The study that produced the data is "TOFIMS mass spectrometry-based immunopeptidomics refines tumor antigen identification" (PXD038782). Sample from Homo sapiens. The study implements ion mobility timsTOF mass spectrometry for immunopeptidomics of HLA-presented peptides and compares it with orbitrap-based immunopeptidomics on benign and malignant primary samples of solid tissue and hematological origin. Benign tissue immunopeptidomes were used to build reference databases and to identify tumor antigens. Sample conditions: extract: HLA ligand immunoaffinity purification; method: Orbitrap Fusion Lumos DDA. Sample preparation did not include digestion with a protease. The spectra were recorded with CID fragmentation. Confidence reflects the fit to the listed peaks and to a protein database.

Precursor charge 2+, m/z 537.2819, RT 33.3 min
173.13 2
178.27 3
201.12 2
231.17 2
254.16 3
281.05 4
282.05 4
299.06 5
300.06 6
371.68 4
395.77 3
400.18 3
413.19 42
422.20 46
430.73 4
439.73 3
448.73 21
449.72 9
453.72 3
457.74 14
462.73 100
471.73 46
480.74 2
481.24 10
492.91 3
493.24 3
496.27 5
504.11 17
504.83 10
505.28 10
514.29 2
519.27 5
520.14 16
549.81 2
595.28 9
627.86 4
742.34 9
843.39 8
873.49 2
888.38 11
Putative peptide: RPM[+15.9949]GHFTVL
Certainty: 99%
PTMs: oxidation on M3; Calculated mass: 1072.5488 Da; Precursor mass error: +0.4 ppm; Matched intensity: 62%; Bond coverage: 5 of 8; Precursor neutral mass: 1072.549 Da; Stretches of unproven order: R1-P2, M3-H5
Annotation: TV-CO internal at 173.13; TV internal at 201.12; y2 at 231.17; b2 at 254.16; b6²⁺ at 371.68; b7-H2O²⁺ at 413.19; b7²⁺ at 422.20; b8-H2O²⁺ at 462.73; b8²⁺ at 471.73; parent-CH4SO²⁺ at 505.28; b5 at 595.28; b6 at 742.34; b7 at 843.39